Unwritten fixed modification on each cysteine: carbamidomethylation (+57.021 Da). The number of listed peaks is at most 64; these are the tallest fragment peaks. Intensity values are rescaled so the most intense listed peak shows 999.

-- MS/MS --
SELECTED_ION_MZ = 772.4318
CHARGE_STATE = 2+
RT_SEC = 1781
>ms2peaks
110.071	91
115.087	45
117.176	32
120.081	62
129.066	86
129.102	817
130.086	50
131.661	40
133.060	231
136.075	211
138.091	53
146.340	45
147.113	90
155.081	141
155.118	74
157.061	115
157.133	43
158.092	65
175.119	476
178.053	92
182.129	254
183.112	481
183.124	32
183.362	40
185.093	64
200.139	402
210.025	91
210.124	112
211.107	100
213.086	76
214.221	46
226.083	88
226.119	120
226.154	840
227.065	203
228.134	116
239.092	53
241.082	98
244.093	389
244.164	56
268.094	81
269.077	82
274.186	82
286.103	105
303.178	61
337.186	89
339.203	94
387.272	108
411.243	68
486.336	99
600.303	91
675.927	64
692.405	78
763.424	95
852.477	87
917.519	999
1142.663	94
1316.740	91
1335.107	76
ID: QVSSPKPQIIYGAR [0.90]
Chemical formula: C69H114N20O20 | Calculated mass: 1542.8518 Da | Mass error: -1.8 ppm | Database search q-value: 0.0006 | Organism: Homo sapiens | Residues the ladder does not order: Q1-V2, P5-K6, P7-Q8, I9-Y11, G12-A13
Peak assignments: 917.519 (y8), 175.119 (y1), 200.139 (a2), 136.075 (immonium Y), 228.134 (b2), 210.124 (b2-H2O), 211.107 (b2-NH3), 763.424 (p-H2O(2+)), 339.203 (int. PQI), 1142.663 (y10), 1316.740 (y12), 692.405 (y6), 158.092 (y1-NH3), 303.178 (y3)

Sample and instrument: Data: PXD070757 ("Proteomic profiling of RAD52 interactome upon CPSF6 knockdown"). Species sampled: Homo sapiens. Recorded for this sample: strain: HEK293T; material: cells; genotype: control shRNA; extract: anti-FLAG immunoprecipitation. The digest was prepared with trypsin. Fragmentation by HCD; spectra measured on Q Exactive.